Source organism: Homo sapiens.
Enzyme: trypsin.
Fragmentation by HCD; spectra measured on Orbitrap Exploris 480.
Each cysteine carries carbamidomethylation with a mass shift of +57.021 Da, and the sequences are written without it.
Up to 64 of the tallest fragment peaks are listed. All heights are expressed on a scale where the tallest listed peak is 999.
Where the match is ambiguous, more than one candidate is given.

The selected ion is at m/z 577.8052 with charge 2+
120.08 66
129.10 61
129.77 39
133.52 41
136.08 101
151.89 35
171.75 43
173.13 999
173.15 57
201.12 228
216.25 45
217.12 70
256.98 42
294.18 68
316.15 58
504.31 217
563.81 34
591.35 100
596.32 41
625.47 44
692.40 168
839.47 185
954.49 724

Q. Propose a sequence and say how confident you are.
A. TVDFTSPLFK
Match confidence: 99%
Not ruled out: nothing close

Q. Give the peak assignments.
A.
ion	m/z
a2	173.13
y8	954.49
b2	201.12
y4	504.31
y7	839.47
y6	692.40
y5	591.35
y2	294.18
Imm-F	120.08
y1-H2O	129.10
b3	316.15

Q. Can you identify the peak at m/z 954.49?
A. The signal at m/z 954.49 corresponds to y8, namely the last 8 residues (DFTSPLFK), charge 1+.

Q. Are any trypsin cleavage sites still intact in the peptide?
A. Missed sites: 0.

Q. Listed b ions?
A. b2 and b3.